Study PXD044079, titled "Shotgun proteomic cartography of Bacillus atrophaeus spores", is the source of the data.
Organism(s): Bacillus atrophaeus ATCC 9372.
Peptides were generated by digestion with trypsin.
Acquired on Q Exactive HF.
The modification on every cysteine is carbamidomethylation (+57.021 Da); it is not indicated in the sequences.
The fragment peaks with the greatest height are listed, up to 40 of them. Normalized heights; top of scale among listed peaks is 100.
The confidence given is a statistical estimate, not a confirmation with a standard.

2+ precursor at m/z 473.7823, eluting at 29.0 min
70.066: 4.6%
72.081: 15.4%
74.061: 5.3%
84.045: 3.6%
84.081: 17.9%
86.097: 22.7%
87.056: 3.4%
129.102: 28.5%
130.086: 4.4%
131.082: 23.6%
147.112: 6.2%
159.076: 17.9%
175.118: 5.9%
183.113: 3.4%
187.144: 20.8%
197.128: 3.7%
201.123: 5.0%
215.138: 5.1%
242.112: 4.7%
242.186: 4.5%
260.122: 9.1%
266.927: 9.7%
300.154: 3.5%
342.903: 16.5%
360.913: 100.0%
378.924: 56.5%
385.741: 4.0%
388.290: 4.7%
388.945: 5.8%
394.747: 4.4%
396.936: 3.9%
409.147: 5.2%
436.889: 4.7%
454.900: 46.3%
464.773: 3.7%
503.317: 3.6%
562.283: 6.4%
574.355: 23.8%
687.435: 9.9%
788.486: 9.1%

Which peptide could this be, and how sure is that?
SATIADLKK
Probability correct: 0.99
Could also be: none

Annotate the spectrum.
147.112 is y1; 388.290 is y3; 503.317 is y4; 574.355 is y5; 687.435 is y6; 788.486 is y7; 394.747 is y7^2; 159.076 is b2; 260.122 is b3; 129.102 is y1-H2O; 130.086 is y1-NH3; 385.741 is y7-H2O^2; 242.112 is b3-H2O; 131.082 is a2; 464.773 is parent-H2O^2; 300.154 is int. IAD; 74.061 is immonium T; 84.081 is immonium K-NH3; 86.097 is immonium L/I

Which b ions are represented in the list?
b2 and b3.